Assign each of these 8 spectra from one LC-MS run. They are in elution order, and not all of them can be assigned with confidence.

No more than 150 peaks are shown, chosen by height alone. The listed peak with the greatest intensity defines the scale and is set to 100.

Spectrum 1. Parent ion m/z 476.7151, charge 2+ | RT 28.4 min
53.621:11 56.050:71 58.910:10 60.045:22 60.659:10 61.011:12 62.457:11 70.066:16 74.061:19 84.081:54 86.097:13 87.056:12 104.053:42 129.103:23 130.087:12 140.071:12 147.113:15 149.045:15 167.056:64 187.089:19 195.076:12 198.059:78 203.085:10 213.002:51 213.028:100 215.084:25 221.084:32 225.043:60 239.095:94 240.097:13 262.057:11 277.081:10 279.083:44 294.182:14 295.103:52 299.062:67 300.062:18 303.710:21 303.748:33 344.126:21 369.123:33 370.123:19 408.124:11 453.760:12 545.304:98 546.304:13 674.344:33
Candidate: MM[Oxidation]EPTTAR
P(correct): 0.65
Other contenders: M[Oxidation]MEPTTAR (prob. 0.25)
These differ only in where the modification sits.
Protein match: Cell shape-determining protein MreB (mreB, A0ABM9MQR5)
Peak assignments under the best match: 545.30 y5; 279.08 b2; 104.05 imm M; 674.34 y6; 215.08 b2-64; 344.13 b3-64; 74.06 imm T; 70.07 imm P; 546.30 y5 iso1; 408.12 b3

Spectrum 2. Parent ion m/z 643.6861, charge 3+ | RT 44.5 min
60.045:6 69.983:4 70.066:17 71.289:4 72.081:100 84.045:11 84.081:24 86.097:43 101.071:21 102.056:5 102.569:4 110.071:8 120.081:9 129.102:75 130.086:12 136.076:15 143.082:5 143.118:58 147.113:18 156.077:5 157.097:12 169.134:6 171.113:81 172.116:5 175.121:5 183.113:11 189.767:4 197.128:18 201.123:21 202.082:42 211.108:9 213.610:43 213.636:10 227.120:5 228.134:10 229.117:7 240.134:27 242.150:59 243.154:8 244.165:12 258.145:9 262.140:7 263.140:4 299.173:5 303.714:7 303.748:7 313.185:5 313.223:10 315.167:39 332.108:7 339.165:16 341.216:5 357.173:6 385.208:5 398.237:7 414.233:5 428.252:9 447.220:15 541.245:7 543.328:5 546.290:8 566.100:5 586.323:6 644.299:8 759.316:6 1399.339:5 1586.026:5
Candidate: VAAVGVEKPVAQAYVANDK
P(correct): 0.90
Modifications: none
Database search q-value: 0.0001
Protein match: Periplasmic component/domain (HisJ) (FTRO_0080690, A0A3F3HB77)
Peak assignments: 72.08 imm V; 171.11 b2; 129.10 y1-18; 242.15 b3; 143.12 a2; 84.08 imm K-17; 101.07 imm Q; 147.11 y1; 70.07 imm P; 447.22 y4; 136.08 imm Y; 130.09 y1-17; 84.05 imm E-18; 313.22 a4; 228.13 internal AVG; 546.29 y5; 243.15 b3 iso1; 398.24 b5; 262.14 y2; 102.06 imm E; 172.12 b2 iso1; 299.17 internal VAQ; 414.23 internal GVEK; 341.22 b4; 385.21 internal VGVE

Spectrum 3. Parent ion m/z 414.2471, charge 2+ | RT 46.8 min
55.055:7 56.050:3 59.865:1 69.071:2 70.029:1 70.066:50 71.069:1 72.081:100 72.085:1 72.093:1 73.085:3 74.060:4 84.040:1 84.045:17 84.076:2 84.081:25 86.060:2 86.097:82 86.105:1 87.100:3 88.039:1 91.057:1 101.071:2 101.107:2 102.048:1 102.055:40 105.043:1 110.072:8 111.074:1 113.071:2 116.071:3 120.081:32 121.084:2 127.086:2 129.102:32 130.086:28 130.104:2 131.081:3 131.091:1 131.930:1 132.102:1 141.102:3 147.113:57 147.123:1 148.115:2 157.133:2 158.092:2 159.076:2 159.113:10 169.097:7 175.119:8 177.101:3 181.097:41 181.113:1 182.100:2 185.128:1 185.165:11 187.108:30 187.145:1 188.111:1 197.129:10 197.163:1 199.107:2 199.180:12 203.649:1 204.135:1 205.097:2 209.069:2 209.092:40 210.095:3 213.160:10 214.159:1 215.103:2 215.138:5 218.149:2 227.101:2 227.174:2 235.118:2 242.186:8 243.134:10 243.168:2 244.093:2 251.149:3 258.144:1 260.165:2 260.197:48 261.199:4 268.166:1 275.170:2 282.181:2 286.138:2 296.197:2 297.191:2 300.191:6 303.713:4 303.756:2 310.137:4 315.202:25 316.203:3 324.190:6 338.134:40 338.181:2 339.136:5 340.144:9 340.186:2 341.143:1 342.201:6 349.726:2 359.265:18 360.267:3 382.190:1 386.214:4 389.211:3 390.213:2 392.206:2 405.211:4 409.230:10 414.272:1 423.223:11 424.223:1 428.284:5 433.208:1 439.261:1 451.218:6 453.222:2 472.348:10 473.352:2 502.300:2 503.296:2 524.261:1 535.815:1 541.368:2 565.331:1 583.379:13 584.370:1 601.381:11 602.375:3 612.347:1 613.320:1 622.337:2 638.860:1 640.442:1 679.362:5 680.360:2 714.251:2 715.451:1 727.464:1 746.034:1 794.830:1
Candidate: EPELVLK
P(correct): 0.99
Modifications: none
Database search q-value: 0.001
Protein match: ATP-dependent Clp protease ATP-binding subunit ClpX (clpX, A0A3F3GX74)
Peak assignments: 72.08 imm V; 86.10 imm L/I; 147.11 y1; 70.07 imm P; 260.20 y2; 209.09 b2-18; 338.13 b3-18; 102.06 a1; 129.10 y1-18; 130.09 y1-17; 84.08 imm K-17; 359.27 y3; 84.05 imm E-18; 583.38 y5-18; 185.17 internal LV-28; 213.16 internal LV; 243.13 internal EL; 472.35 y4; 242.19 y2-18; 451.22 b4-18; 324.19 internal ELV-18; 342.20 internal ELV; 339.14 b3-18 iso1; 215.14 internal EL-28; 261.20 y2 iso1; 360.27 y3 iso1; 87.10 imm L/I iso1; 73.09 imm V iso1; 210.10 b2-18 iso1; 199.11 a2; 101.11 imm K; 473.35 y4 iso1; 227.10 b2; 340.19 internal PEL; 243.17 y2-17; 349.73 y6^2+; 130.10 y1-18 iso1; 148.12 y1 iso1; 71.07 imm P iso1; 584.37 y5-17; 131.09 y1-17 iso1

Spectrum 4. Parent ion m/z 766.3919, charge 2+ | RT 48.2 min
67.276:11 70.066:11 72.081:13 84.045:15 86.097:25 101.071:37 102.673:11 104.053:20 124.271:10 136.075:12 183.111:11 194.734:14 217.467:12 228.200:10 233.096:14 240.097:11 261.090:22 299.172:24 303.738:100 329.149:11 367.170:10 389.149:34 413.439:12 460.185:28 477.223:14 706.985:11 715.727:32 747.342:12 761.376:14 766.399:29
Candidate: MEQAVVLGQVDNTK
P(correct): 0.90
Modifications: none
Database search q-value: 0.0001
Peak assignments: 101.07 imm Q; 389.15 b3; 460.19 b4; 86.10 imm L/I; 299.17 internal QAV; 261.09 b2; 104.05 imm M; 84.05 imm E-18; 233.10 a2; 761.38 y7; 477.22 y4; 72.08 imm V

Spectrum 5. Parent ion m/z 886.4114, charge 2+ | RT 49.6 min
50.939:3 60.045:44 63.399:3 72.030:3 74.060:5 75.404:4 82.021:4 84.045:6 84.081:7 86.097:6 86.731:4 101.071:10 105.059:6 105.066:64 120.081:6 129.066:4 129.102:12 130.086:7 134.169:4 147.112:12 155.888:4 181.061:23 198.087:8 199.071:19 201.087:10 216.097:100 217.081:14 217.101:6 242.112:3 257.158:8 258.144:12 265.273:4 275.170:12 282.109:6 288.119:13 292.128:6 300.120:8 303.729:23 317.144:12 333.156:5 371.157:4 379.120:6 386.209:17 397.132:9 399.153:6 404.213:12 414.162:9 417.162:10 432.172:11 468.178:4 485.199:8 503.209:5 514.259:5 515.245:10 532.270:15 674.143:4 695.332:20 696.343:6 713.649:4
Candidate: SQTDAEFNALYQEQK
P(correct): 0.99
Modifications: none
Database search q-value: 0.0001
Protein match: Thymidylate synthase (thyA, A0ABM9MZU8)
Peak assignments: 216.10 b2; 60.05 a1; 695.33 y5; 199.07 b2-17; 532.27 y4; 217.08 internal TD; 288.12 internal TDA; 275.17 y2; 404.21 y3; 129.10 y1-18; 147.11 y1; 258.14 y2-17; 317.14 b3; 432.17 b4; 417.16 internal TDAE; 515.25 y4-17; 201.09 internal AE; 101.07 imm Q; 414.16 b4-18; 257.16 y2-18; 198.09 b2-18; 485.20 b5-18; 300.12 b3-17; 84.08 imm K-17; 130.09 y1-17; 84.05 imm E-18; 292.13 internal YQ; 86.10 imm L/I; 120.08 imm F; 217.10 b2 iso1; 503.21 b5; 74.06 imm T; 514.26 y4-18; 333.16 internal FNA

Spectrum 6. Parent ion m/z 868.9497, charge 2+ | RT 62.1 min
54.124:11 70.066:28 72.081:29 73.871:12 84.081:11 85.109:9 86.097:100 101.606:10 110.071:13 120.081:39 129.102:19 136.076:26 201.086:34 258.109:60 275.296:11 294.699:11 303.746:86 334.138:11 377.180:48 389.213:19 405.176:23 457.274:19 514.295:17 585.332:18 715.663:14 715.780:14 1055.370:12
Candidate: AEGFLAYATIDAGPNVK
P(correct): 0.90
Modifications: none
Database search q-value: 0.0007
Peak assignments: 86.10 imm L/I; 258.11 b3; 377.18 a4; 120.08 imm F; 201.09 b2; 72.08 imm V; 70.07 imm P; 136.08 imm Y; 405.18 b4; 457.27 y4; 389.21 internal GFLA; 129.10 y1-18; 585.33 y6; 514.30 y5; 84.08 imm K-17; 334.14 internal EGF

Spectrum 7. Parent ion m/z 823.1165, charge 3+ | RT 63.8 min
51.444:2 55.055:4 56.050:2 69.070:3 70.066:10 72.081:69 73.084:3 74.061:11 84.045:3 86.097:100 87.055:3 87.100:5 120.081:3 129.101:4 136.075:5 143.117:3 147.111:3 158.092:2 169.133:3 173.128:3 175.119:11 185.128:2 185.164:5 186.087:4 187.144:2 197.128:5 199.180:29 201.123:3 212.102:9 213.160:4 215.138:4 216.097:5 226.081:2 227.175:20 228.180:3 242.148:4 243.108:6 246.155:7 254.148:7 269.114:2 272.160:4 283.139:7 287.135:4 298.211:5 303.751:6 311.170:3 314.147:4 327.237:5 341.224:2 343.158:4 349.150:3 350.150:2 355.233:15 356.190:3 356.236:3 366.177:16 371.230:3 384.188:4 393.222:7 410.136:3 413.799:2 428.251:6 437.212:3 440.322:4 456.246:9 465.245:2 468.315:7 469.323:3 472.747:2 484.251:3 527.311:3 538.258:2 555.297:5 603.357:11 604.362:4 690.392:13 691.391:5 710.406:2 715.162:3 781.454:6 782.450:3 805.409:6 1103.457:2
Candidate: IIAGINQAPNATVITNADSPIFAR
P(correct): 0.99
Modifications: none
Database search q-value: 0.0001
Protein match: Lipid II isoglutaminyl synthase (glutamine-hydrolyzing) subunit MurT (murT, A0ABN9YR57)
Peak assignments: 86.10 imm L/I; 72.08 imm V; 199.18 a2; 227.18 b2; 355.23 b4; 690.39 y6; 175.12 y1; 74.06 imm T; 603.36 y5; 70.07 imm P; 212.10 internal PN; 393.22 y3; 246.16 y2; 283.14 internal APN; 468.32 b5; 254.15 internal ATV-18; 805.41 y7; 428.25 internal VITN; 781.45 b8; 243.11 internal NQ; 87.10 imm L/I iso1; 197.13 internal IT-18; 185.16 internal VI-28; 691.39 y6 iso1; 298.21 b3; 216.10 internal TN; 327.24 a4; 213.16 internal VI; 604.36 y5 iso1; 242.15 internal IAG; 186.09 internal NA; 440.32 a5; 314.15 internal NQA; 272.16 internal ATV; 384.19 internal PNAT; 287.14 internal NAT; 215.14 internal IT; 201.12 internal TV; 173.13 internal TV-28; 356.19 internal INQ; 120.08 imm F; 87.06 imm N; 84.05 imm Q-17; 356.24 b4 iso1; 469.32 b5 iso1; 73.08 imm V iso1; 228.18 b2 iso1; 158.09 y1-17; 187.14 internal IT-28; 185.13 internal IA

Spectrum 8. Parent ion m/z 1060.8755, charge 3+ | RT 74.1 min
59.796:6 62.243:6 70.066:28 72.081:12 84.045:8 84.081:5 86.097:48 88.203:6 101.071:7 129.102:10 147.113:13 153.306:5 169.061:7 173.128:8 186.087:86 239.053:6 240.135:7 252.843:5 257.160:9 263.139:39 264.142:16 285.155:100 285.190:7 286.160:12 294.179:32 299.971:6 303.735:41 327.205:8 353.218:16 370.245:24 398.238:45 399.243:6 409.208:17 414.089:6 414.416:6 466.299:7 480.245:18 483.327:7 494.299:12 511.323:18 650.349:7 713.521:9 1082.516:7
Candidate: ANVLLLDDPTNHLDLESIQSLNDAVADFK
P(correct): 0.90
Modifications: none
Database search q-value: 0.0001
Protein match: ABC transporter ATP-binding protein (FTRO_0020810, A0A3F3GZG7)
Peak assignments: 285.16 b3; 186.09 b2; 86.10 imm L/I; 398.24 b4; 294.18 y2; 70.07 imm P; 370.25 a4; 511.32 b5; 480.25 y4; 409.21 y3; 147.11 y1; 72.08 imm V; 286.16 b3 iso1; 494.30 b5-17; 129.10 y1-18; 257.16 a3; 327.21 internal NVL; 84.05 imm E-18; 169.06 b2-17; 101.07 imm Q; 650.35 y6; 483.33 a5; 399.24 b4 iso1; 84.08 imm K-17

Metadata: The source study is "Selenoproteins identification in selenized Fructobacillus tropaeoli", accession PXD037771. Taxon: Fructobacillus tropaeoli. Experimental condition: strain: CRL 2034; material: cell-free extract; medium: MRSf; time: 24 h growth; extract: size-exclusion chromatography selenium peak fraction, trypsin digest. enzyme=trypsin. Which instrument and fragmentation? Q Exactive HF and HCD.